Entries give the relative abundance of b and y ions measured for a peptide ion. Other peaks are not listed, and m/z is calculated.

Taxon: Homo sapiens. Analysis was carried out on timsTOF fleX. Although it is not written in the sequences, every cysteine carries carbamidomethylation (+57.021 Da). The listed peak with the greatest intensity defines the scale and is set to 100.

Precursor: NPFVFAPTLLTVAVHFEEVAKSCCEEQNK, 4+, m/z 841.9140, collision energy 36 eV
261.156   69 y2
359.171   84 b3
458.240   48 b4
605.308   8 b5
676.345   51 b6
773.398   21 b7
807.330   50 y6
879.377   51 y14(2+)
942.506   46 b17(2+)
967.361   46 y7
997.441   100 y16(2+)
1032.959   50 y17(2+)
1054.393   65 y8
1082.494   54 y18(2+)
1100.614   27 b10
1133.017   47 y19(2+)
1189.559   24 y20(2+)

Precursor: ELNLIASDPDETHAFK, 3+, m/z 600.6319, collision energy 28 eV
357.177   33 b3
365.218   33 y3
470.261   34 b4
472.727   63 y8(2+)
530.241   100 y9(2+)
573.757   78 y10(2+)
583.345   37 b5
603.325   33 y5
609.275   20 y11(2+)
654.382   29 b6
665.817   83 y12(2+)
722.359   45 y13(2+)
732.367   30 y6
779.381   56 y14(2+)
847.394   26 y7
944.447   60 y8
1059.474   26 y9
1146.506   25 y10
1217.543   32 y11

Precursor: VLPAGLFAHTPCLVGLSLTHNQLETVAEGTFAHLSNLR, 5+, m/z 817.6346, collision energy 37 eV
479.267   51 y8(2+)
489.278   60 y4
558.301   66 y10(2+)
602.362   56 y5
622.823   69 y11(2+)
632.829   100 b12(2+)
658.341   80 y12(2+)
698.424   33 b7
739.421   79 y6
767.416   30 b15(2+)
810.458   38 y7
822.921   76 y15(2+)
879.463   7 y16(2+)
957.526   32 y8
1000.513   76 y18(2+)
1007.567   40 b10
1304.677   22 y24(2+)
1315.675   43 y12
1354.212   61 y25(2+)

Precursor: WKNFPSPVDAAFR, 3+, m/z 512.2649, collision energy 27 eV
388.208   30 y7(2+)
393.224   15 y3
429.219   24 b7(2+)
429.224   26 b3
431.725   18 y8(2+)
464.262   25 y4
478.753   25 b8(2+)
553.785   33 y10(2+)
576.293   18 b4
579.289   100 y5
673.346   14 b5
674.854   28 y12(2+)
678.357   50 y6
760.378   42 b6
775.410   35 y7
862.442   13 y8
959.495   32 y9
1348.701   3 y12

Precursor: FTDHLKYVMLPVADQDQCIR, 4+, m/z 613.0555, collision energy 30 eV
249.123   39 b2
410.193   38 y6(2+)
448.234   73 y3
453.229   60 b7(2+)
502.764   64 b8(2+)
568.284   100 b9(2+)
576.292   93 y4
601.285   54 y10(2+)
614.293   32 b5
624.826   69 b10(2+)
673.352   48 b11(2+)
691.319   42 y5
722.886   75 b12(2+)
723.347   69 y12(2+)
742.388   62 b6
758.405   50 b13(2+)
815.919   45 b14(2+)
819.378   65 y6
905.452   61 b7
918.461   43 y15(2+)
934.405   74 y7
1004.520   29 b8
1005.442   42 y8
1104.510   30 y9
1135.560   94 b9
1201.563   40 y10
1248.645   71 b10

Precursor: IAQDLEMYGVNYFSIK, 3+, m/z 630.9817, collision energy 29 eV
494.297   77 y4
541.298   76 b5
657.361   25 y5
670.341   100 b6
771.404   51 y6
801.381   72 b7
927.493   52 y8
1221.597   41 y10

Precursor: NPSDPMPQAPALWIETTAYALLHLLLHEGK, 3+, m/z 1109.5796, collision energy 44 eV
414.162   76 b4
470.236   13 y4
583.320   58 y5
642.255   92 b6
696.404   55 y6
1059.631   28 y9
1111.123   100 y19(2+)
1195.168   51 y21(2+)
1230.686   73 y22(2+)
1343.242   50 y24(2+)
1406.815   23 y12
1457.288   41 y26(2+)
1514.802   56 y27(2+)

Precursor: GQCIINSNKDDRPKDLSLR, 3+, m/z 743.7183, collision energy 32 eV
346.118   44 b3
488.319   34 y4
550.315   100 y9(2+)
572.286   56 b5
701.331   73 b12(2+)
772.413   68 y13(2+)
828.494   43 y7
885.977   42 y15(2+)
942.518   37 y16(2+)
1022.534   52 y17(2+)
1130.526   65 b10

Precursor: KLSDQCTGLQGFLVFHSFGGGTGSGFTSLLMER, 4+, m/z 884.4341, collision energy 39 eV
304.162   25 y2
417.195   45 b7(2+)
425.229   64 y7(2+)
435.202   85 y3
444.245   80 b4
445.705   67 b8(2+)
498.763   39 y8(2+)
502.247   54 b9(2+)
548.286   83 y4
566.277   57 b10(2+)
572.304   40 b5
594.788   58 b11(2+)
599.300   55 y11(2+)
649.824   46 y12(2+)
661.370   85 y5
668.322   60 b12(2+)
724.864   47 b13(2+)
735.356   54 y15(2+)
748.402   36 y6
774.398   63 b14(2+)
833.382   18 b7
849.450   100 y7
890.404   18 b8
916.462   41 b16(2+)
994.470   33 y19(2+)
996.518   22 y8
1003.488   48 b9
1033.512   24 b18(2+)
1044.004   16 y20(2+)
1053.540   39 y9
1062.023   40 b19(2+)
1090.533   23 b20(2+)
1100.546   18 y21(2+)
1119.044   49 b21(2+)
1131.546   40 b10
1140.572   25 y10
1169.568   50 b22(2+)
1197.593   16 y11
1198.079   35 b23(2+)
1202.591   16 y23(2+)
1241.595   37 b24(2+)
1266.621   35 y24(2+)
1270.105   46 b25(2+)
1298.641   45 y12
1335.636   50 b12
1394.163   38 b27(2+)
1437.679   42 b28(2+)
1494.221   41 b29(2+)

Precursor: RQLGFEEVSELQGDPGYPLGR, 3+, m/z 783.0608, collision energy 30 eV
232.140   42 y2
345.224   25 y3
380.211   47 y7(2+)
398.251   34 b3
430.717   34 b7(2+)
437.725   45 y8(2+)
442.277   65 y4
455.272   30 b4
480.251   31 b8(2+)
523.767   42 b9(2+)
530.265   60 y10(2+)
586.807   22 y11(2+)
588.288   79 b10(2+)
605.341   14 y5
644.830   100 b11(2+)
651.328   38 y12(2+)
662.362   11 y6
694.844   9 y13(2+)
708.859   50 b12(2+)
731.383   24 b6
737.370   31 b13(2+)
744.378   4 y14(2+)
759.415   77 y7
794.884   38 b14(2+)
808.899   35 y15(2+)
843.410   36 b15(2+)
860.426   24 b7
871.921   8 b16(2+)
873.421   15 y16(2+)
874.442   58 y8
931.463   66 y9
946.955   31 y17(2+)
953.453   54 b17(2+)
959.495   80 b8
1032.008   24 y19(2+)
1046.526   14 b9
1058.521   27 b19(2+)
1059.522   22 y10
1172.606   21 y11
1175.569   22 b10
1288.653   24 b11
1388.680   29 y13
1416.712   15 b12
1473.733   27 b13
1588.760   17 b14

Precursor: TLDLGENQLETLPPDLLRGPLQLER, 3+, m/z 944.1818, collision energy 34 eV
443.250   74 b4
545.304   42 y4
629.314   24 b6
752.436   100 y13(2+)
808.978   80 y14(2+)
924.023   12 y16(2+)
980.565   97 y17(2+)
984.500   94 b9
1044.594   96 y18(2+)
1101.616   70 y19(2+)
1194.648   100 y21(2+)

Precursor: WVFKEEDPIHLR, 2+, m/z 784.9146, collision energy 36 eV
286.155   100 b2
425.262   92 y3
538.346   16 y4
561.318   45 b4
635.399   88 y5
690.361   55 b5
750.426   88 y6
819.404   59 b6
879.468   77 y7
934.430   69 b7
1008.511   71 y8
1136.606   29 y9
1283.674   67 y10

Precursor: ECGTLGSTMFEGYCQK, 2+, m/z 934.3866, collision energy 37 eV
290.081   100 b2
435.202   50 y3
448.150   53 b4
561.234   50 b5
598.265   70 y4
618.255   27 b6
655.287   42 y5
705.287   56 b7
784.329   30 y6
806.335   59 b8
931.398   93 y7
937.375   24 b9
1062.438   38 y8
1084.444   51 b10
1163.486   72 y9
1213.486   91 b11
1250.518   68 y10
1307.539   57 y11
1420.624   64 y12
1578.693   11 y14

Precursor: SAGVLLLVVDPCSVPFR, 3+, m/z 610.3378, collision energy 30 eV
419.240   28 y3
428.250   100 b5
541.334   38 b6
605.341   10 y5
644.840   91 y11(2+)
753.487   28 b8
765.371   76 y6
862.424   52 y7
977.451   25 y8
1076.519   49 y9
1175.588   45 y10